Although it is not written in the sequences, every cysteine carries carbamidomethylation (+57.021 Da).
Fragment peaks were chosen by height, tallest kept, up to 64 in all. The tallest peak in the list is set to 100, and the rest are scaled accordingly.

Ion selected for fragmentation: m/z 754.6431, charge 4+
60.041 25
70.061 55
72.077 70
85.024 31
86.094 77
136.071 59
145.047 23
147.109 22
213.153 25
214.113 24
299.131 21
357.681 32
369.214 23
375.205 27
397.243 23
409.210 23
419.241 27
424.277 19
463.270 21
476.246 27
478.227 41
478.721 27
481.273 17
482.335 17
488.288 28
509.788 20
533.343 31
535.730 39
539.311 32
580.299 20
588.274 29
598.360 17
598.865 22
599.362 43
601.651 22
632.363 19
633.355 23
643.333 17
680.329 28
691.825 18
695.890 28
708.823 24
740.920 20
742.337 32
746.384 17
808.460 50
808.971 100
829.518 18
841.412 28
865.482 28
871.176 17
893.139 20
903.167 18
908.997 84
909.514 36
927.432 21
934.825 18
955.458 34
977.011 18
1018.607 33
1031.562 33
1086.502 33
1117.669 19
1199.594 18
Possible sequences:
#1 YCPHALVNMISNPVNSTVPIASEVFKK (prob. 0.90)
Modifications: only the fixed ones | Molecular formula: C135H215N35O39S2 | Precursor error: +2.5 ppm | Intensity explained: 27% | Cleavages seen: 11 of 26 | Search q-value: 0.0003 | Precursor neutral mass: 3014.543 Da
Fragment ions:
y6 2+	369.214
y7	808.460
y9	1018.607
y10	1117.669
y15 3+	539.311
y16 2+	865.482
y17 2+	908.997
b6	742.337
b7	841.412
b8	955.458
b8 2+	478.227
b9	1086.502
b10	1199.594
y5-NH3	633.355
b12-H2O 2+	691.825
internal-PHAL	419.241

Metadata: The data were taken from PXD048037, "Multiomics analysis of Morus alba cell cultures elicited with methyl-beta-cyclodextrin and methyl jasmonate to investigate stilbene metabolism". The sample material stems from Morus alba. Sample details: material: suspension culture cells; extract: total protein, phenol extraction, tryptic digest. Digest: trypsin. Recorded with CID fragmentation (instrument: 6550 iFunnel Q-TOF LC/MS).